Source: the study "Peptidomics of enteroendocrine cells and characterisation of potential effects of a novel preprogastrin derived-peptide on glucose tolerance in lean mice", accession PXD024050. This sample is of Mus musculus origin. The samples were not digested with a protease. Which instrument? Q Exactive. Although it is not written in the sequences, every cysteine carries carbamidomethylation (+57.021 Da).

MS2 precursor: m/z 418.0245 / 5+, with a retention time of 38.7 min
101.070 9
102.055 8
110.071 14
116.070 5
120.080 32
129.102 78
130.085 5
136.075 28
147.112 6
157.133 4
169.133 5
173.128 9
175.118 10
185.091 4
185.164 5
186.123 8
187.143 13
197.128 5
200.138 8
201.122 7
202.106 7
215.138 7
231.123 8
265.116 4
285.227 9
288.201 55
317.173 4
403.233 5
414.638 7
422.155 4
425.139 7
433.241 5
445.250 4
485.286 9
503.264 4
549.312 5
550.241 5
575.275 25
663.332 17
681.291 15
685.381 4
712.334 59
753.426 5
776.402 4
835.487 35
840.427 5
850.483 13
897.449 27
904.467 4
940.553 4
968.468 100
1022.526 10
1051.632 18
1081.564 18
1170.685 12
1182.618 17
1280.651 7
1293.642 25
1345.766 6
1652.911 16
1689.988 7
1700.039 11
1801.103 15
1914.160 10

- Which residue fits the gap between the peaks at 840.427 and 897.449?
  The interval measures 57.022 and matches glycine (G), residue mass 57.021.

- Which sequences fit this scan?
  {"IKYEELQTLAGKHGDDLR": 0.99}

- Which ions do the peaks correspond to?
  175.118 [y1 +R], 288.201 [y2 +L], 575.275 [y5 +GDD], 712.334 [y6 +H], 840.427 [y7 +K], 897.449 [y8 +G], 1081.564 [y10 +LA], 1182.618 [y11 +T], 663.332 [b5], 904.467 [b7 +LQ], 503.264 [b8^2 +T], 1293.642 [y12-NH3], 776.402 [b14-NH3^2], 422.155 [int. YEE], 425.139 [int. HGDD], 101.070 [immonium Q], 102.055 [immonium E], 110.071 [immonium H], 136.075 [immonium Y]

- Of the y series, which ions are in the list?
  y1, y2, y5, y6, y7, y8, y10 and y11.

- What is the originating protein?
  Keratin, type II cytoskeletal 8 (Krt8, P11679), residues 290 to 307.

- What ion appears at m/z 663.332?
  At m/z 663.332: b5, corresponding to the first 5 residues (IKYEE), charge 1+.